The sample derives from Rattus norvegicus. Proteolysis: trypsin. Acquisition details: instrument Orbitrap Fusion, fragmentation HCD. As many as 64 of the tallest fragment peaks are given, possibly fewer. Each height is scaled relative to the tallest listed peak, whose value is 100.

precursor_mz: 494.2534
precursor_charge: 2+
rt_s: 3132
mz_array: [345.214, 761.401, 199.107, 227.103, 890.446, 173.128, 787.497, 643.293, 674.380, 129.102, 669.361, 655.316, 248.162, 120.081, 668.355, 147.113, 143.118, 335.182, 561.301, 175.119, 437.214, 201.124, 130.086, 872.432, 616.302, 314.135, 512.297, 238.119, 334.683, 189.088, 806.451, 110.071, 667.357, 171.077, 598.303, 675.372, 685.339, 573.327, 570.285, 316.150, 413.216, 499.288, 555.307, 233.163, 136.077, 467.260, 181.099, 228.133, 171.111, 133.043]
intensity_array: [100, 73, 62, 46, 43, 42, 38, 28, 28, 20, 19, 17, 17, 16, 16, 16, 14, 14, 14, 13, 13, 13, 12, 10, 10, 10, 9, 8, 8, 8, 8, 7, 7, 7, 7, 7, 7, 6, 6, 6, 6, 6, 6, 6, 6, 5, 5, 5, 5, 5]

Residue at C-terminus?
Lysine, K.

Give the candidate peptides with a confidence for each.
- PESTLDPTK, probability 0.99

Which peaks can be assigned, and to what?
y(1)-H2O at 129.102; y(1)-NH3 at 130.086; y(1) at 147.113; ST-H2O internal at 171.077; ST internal at 189.088; a(2) at 199.107; b(2) at 227.103; y(2) at 248.162; b(3) at 314.135; y(3) at 345.214; y(8)-NH3++ at 437.214; y(5) at 573.327; b(6) at 643.293; y(7) at 761.401; y(8)-H2O at 872.432; y(8) at 890.446